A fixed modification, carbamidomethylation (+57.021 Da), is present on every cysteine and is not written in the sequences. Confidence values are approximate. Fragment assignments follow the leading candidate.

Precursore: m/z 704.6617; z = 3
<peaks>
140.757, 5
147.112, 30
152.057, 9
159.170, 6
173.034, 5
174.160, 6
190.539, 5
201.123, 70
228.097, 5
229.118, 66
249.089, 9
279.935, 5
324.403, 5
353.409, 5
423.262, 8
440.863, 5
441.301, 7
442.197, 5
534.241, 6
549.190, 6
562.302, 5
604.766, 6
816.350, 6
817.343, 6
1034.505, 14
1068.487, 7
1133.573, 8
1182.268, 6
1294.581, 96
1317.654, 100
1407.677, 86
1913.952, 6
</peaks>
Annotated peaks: 147.112 is y1, 423.262 is y3, 1034.505 is y8, 1133.573 is y9, 1317.654 is y11, 229.118 is b2, 201.123 is a2
Ranking:
* VESGDGSYPSVNTCVHYLK (0.90)
Modifications: only the fixed ones | Mass error: +0.1 ppm | Intensity explained: 48% | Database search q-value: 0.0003 | Protein's organism: Caenorhabditis elegans | Order not shown by the fragments: V1-E2, S3-Y8, P9-S10, N12-H16, Y17-L18

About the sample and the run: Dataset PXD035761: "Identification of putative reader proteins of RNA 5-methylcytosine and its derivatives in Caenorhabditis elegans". The biological material was derived from Caenorhabditis elegans. Peptides were generated by digestion with trypsin. The instrument in this experiment was Q Exactive. Fragment m/z values are singly charged equivalents where a charge could be assigned, and as recorded otherwise.